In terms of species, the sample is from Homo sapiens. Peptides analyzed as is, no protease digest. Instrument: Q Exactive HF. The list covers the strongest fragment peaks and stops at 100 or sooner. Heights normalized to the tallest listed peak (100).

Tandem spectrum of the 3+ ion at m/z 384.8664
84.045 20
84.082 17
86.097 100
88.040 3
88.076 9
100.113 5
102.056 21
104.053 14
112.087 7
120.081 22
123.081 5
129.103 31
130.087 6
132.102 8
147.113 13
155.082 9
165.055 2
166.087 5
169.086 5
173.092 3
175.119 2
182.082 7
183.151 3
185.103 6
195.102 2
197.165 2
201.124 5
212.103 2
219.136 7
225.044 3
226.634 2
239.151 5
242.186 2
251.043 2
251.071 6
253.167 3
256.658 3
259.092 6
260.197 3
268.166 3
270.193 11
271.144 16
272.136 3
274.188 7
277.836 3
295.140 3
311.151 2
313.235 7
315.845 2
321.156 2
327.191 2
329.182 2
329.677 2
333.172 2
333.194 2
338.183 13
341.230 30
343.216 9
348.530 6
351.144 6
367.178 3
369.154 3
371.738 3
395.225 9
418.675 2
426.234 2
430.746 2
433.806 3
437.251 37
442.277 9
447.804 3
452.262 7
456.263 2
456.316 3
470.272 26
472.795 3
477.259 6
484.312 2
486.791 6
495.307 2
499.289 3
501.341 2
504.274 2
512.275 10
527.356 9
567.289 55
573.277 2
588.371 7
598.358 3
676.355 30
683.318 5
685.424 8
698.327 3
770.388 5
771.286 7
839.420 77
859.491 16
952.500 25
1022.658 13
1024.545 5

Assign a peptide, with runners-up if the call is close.
EAIRDMVRY (confidence 0.99)

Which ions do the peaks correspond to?
84.045 E-18 immonium
86.097 L/I immonium
88.040 D immonium
102.056 a1
104.053 M immonium
112.087 R-17 immonium
173.092 a2
182.082 y1
226.634 b4-18^2
270.193 int. IR
272.136 int. RD
321.156 y2-17
338.183 y2
341.230 int. AIR
437.251 y3
442.277 a4
452.262 b4-18
470.272 b4
512.275 y8^2
567.289 b5-18
683.318 y5
698.327 b6-18
839.420 y6
952.500 y7

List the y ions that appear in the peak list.
y1, y2, y3, y5, y6, y7 and y8.

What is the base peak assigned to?
The peak at m/z 86.097 comes from L/I immonium, that is, the immonium ion of leucine or isoleucine.

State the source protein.
N-lysine methyltransferase SMYD2 (SMYD2, Q9NRG4), residues 289 to 297.

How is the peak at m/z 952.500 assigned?
At m/z 952.500: y7, corresponding to the last 7 residues (IRDMVRY), charge 1+.